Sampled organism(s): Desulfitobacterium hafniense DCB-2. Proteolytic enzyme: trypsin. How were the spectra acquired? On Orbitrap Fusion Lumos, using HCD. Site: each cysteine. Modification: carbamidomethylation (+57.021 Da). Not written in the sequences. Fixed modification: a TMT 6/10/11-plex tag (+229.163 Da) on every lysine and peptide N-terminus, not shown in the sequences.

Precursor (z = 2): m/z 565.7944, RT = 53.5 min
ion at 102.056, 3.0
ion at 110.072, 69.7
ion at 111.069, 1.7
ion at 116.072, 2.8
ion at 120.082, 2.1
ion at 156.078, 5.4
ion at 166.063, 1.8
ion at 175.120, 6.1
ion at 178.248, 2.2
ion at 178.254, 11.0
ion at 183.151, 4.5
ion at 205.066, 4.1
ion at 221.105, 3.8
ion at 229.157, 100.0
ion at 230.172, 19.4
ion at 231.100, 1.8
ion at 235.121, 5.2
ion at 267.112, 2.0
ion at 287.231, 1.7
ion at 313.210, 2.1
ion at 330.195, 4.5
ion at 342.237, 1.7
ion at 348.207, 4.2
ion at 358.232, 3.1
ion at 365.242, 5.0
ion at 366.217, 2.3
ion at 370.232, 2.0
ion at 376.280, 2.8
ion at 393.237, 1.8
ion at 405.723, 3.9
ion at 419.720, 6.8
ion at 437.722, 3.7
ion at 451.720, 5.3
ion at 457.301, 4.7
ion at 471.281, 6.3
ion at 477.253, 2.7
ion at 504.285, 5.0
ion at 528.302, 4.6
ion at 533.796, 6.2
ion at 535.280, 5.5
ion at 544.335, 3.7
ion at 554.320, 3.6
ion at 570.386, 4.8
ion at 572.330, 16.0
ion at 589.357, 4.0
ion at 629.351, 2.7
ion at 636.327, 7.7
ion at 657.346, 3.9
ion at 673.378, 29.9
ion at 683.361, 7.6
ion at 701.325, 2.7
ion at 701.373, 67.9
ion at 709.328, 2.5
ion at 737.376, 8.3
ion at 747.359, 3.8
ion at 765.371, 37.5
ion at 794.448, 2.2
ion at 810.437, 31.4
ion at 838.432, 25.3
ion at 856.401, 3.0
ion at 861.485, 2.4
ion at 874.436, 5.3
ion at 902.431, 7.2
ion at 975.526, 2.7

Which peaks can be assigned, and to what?
229.16 y2 +PL
366.22 y3 +H
535.28 b3 +M[Oxidation]GT
636.33 b4 +T
765.37 b5 +E
902.43 b6 +H
451.72 b6++
348.21 y3-H2O
477.25 y4-H2O
370.23 b2-CH4SO
471.28 b3-CH4SO
572.33 b4-CH4SO
701.37 b5-CH4SO
747.36 b5-H2O
838.43 b6-CH4SO
737.38 a5
874.44 a6
533.80 precursor-CH4SO++
102.06 imm. E
110.07 imm. H
230.17 tag ion

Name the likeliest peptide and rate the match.
M[Oxidation]GTTEHPL (confidence 95%)

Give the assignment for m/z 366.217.
m/z: 366.217 | Ion: y3 | Description: the last 3 residues (HPL), charge 1+

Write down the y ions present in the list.
y2 and y3.

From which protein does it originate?
[methyl-Co(III) glycine betaine-specific corrinoid protein]--tetrahydrofolate methyltransferase (mtgA, Q24SP6), residues 295 to 302.

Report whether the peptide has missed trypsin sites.
No site was missed.